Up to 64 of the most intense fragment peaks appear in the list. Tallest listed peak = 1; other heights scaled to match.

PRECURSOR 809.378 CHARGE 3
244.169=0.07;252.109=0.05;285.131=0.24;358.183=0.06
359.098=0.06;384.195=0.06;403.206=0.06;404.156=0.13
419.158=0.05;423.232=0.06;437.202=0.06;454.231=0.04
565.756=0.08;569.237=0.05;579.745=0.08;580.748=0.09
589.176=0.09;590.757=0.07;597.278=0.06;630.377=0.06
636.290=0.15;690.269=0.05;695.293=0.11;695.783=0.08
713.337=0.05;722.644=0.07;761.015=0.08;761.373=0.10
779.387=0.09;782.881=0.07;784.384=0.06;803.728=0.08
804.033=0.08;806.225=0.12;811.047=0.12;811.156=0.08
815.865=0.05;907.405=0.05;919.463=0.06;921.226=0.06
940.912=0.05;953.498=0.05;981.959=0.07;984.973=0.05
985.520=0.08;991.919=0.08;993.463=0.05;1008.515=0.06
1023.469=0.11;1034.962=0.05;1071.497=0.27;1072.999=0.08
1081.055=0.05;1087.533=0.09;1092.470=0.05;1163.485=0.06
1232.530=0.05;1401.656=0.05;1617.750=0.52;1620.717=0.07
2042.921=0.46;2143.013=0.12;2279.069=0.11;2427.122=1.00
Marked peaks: y2 at 244.169, y8 at 907.405, y18 2+ at 993.463, y19 at 2042.921, y20 2+ at 1071.497, y21 at 2279.069, b2 at 285.131, b3 at 384.195, b11 2+ at 579.745, b12 2+ at 636.290, b18 2+ at 991.919, y17-H2O 2+ at 940.912, b15-H2O 2+ at 815.865
Likeliest peptide: FHVGSYGDTGHLFTESC(cam)SISPK [probable, 90%]
Mods: carbamidomethylation on C17; Formula: C107H156N28O35S; Monoisotopic mass: 2425.1009 Da; Explained intensity: 26%; Cleavages seen: 9 of 21; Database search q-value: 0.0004; Source protein: Testis-expressed protein 264 homolog (Tex264, E9Q137); Location: 52-73; Protein's organism: Mus musculus

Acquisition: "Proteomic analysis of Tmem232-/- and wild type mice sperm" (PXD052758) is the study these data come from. The sample is from Mus musculus. Recorded for this sample: material: sperm from caudal epididymis; time: 8 weeks old; multiplexed genotypes: Tmem232 knockout and wild type. Peptides were produced with trypsin as the protease. The instrument used was timsTOF Pro. Peaks come from MaxQuant's processed lists, in which most multiply charged fragments are given as 1+.